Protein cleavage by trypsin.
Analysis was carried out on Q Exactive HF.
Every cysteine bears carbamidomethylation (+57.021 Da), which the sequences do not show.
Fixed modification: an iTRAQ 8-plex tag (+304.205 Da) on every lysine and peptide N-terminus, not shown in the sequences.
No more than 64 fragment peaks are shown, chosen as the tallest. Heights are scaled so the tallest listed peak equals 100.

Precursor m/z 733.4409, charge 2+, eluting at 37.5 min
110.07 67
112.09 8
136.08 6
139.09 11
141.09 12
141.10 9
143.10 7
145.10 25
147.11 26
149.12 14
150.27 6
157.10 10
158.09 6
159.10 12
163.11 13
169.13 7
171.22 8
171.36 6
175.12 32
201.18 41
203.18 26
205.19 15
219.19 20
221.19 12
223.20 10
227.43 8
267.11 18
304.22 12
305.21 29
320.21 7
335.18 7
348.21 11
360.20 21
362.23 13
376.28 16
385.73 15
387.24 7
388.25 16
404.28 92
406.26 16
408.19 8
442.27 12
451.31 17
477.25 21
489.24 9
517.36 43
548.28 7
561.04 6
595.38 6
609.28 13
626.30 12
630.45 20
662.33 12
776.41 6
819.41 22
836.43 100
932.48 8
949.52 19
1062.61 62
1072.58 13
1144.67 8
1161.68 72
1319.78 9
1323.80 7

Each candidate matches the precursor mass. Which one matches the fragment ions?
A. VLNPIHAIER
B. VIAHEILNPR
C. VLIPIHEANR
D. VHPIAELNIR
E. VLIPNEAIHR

VLIPIHEANR, labeled C.

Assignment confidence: 99%
Fragment annotation:
  836.43 y7
  404.28 b1
  110.07 imm H
  1062.61 y9
  517.36 b2
  175.12 y1
  305.21 intact tag
  819.41 y7-NH3
  360.20 y3
  477.25 int. PIHE
  630.45 b3
  949.52 y8
  267.11 int. HE
  376.28 a1
  609.28 y5-NH3
  662.33 int. PIHEAN
  626.30 y5
  489.24 y4
  932.48 y8-NH3
  112.09 imm R-NH3
  548.28 int. PIHEA
  158.09 y1-NH3